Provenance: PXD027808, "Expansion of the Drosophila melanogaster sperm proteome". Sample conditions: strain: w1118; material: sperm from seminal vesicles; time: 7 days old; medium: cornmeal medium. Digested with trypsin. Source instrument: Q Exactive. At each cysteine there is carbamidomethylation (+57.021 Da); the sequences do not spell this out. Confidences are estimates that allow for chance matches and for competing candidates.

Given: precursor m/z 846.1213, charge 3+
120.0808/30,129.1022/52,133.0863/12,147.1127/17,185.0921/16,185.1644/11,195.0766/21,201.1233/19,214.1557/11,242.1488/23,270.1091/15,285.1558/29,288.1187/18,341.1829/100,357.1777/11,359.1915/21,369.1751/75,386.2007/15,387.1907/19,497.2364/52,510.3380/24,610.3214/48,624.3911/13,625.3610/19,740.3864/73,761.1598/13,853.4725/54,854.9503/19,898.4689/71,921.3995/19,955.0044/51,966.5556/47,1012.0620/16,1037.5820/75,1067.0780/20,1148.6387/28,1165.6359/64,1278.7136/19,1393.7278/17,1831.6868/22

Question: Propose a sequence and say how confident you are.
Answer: ETGVQILSSLDDIQALLDDHILK
Confidence: 0.99
Other possibilities: none

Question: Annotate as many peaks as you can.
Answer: {"129.1022": "y1-H2O", "147.1127": "y1", "201.1233": "int(LS)", "214.1557": "int(QI-CO)", "242.1488": "int(QI)", "270.1091": "b3-H2O", "285.1558": "int(GVQ)", "288.1187": "b3", "359.1915": "a4", "369.1751": "b4-H2O", "386.2007": "int(TGVQ)", "387.1907": "b4", "497.2364": "b5-H2O", "510.3380": "y4", "610.3214": "b6-H2O", "625.3610": "y5", "740.3864": "y6", "853.4725": "y7", "854.9503": "y15++", "898.4689": "y16++", "955.0044": "y17++", "966.5556": "y8", "1037.5820": "y9", "1067.0780": "y19-NH3++", "1148.6387": "y10-NH3", "1165.6359": "y10", "1278.7136": "y11"}

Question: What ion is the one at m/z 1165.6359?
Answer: Ion: y10. m/z: 1165.6359. Corresponds to the last 10 residues (QALLDDHILK), charge 1+.

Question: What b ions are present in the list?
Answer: b3 and b4.

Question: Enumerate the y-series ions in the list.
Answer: y1, y4, y5, y6, y7, y8, y9, y10, y11, y15, y16 and y17.